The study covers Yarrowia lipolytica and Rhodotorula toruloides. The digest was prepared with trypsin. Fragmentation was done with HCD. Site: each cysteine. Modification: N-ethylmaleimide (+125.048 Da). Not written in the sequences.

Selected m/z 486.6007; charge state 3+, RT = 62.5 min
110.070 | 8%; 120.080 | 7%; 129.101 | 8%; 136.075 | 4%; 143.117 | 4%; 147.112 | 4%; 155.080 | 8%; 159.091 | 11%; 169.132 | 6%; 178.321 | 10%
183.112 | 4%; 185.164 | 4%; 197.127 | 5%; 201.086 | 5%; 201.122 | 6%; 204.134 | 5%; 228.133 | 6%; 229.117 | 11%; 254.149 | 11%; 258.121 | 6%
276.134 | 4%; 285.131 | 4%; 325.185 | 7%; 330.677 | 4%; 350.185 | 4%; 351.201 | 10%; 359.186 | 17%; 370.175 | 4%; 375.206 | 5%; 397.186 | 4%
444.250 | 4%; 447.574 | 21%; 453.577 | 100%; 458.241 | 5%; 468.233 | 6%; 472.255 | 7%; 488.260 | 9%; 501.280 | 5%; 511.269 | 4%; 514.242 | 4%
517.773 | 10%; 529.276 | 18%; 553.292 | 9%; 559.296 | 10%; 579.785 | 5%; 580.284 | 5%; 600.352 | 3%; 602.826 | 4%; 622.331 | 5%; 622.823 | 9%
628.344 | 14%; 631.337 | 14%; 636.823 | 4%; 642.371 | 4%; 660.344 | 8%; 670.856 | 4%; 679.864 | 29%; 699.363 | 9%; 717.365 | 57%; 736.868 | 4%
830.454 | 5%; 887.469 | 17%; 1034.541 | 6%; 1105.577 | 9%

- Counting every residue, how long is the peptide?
  15 residues in total.

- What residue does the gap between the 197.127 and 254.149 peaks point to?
  Gap: 57.022 | Match: glycine (G) | Residue mass: 57.021

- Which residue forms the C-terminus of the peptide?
  Lysine [K].

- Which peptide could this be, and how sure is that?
  #1 VPGVAFGIGTAHFGK, 99%

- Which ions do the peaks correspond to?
  453.577 [y_14^3] | 717.365 [y_7] | 679.864 [y_14^2] | 529.276 [internal PGVAFG] | 359.186 [y_7^2] | 887.469 [y_9] | 628.344 [b_7] | 631.337 [y_13^2] | 254.149 [b_3] | 351.201 [y_3] | 559.296 [y_5] | 517.773 [y_10^2] | 1105.577 [y_11] | 553.292 [y_11^2] | 622.823 [y_13-NH3^2] | 488.260 [y_4] | 110.070 [imm H] | 660.344 [y_6] | 155.080 [internal PG] | 129.101 [y_1-H2O] | 325.185 [internal PGVA] | 120.080 [imm F] | 472.255 [internal PGVAF] | 1034.541 [y_10] | 169.132 [a_2] | 228.133 [internal GVA] | 197.127 [b_2] | 204.134 [y_2] | 622.331 [y_13-H2O^2] | 830.454 [y_8] | 350.185 [y_7-H2O^2] | 602.826 [y_12^2] | 147.112 [y_1] | 670.856 [y_14-H2O^2] | 276.134 [internal AFG] | 330.677 [y_6^2] | 600.352 [a_7]